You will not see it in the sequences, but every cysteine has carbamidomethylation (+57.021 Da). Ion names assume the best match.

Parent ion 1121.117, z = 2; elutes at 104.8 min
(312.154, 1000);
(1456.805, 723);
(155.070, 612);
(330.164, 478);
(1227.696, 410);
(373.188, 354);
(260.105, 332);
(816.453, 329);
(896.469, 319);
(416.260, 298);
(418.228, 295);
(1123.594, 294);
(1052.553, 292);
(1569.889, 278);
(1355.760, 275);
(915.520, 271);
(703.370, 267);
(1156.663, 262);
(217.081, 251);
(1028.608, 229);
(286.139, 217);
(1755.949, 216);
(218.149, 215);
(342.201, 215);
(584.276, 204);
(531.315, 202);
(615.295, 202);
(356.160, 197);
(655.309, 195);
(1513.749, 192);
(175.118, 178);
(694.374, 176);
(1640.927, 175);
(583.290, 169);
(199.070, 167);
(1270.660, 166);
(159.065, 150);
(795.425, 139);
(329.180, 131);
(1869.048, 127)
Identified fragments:
175.118,y(1)
260.105,b(2)
342.201,int(LLD)
356.160,b(3)-17
373.188,b(3)
416.260,y(4)
583.290,b(5)-18
584.276,b(5)-17
655.309,b(6)-17
703.370,y(7)
816.453,y(8)
915.520,y(9)
1028.608,y(10)
1156.663,y(11)
1227.696,y(12)
1355.760,y(13)
1456.805,y(14)
1569.889,y(15)
1640.927,y(16)
1755.949,y(17)
1869.048,y(18)
ID: QMLLDALTQAQLVLSAEGLAR
How sure: 99%
Other possibilities: none
Calculated mass: 2240.2199 Da
Explained intensity: 51%
Bonds covered: 15 of 20
Measured neutral mass: 2240.219 Da

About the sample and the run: The biological source of the sample is Nitrospira moscoviensis. Sample details: run type: fraction series; strain: M-1; genome: NZ_CP011801.1; material: cells; medium: NOB mineral salts medium with nitrite; setting: membrane bioreactor, steady state; extract: soluble protein fraction, high pH reversed-phase fractionated; fraction: high pH fraction 8. Proteins were subjected to digestion with trypsin. Mass spectrometer used: Q Exactive.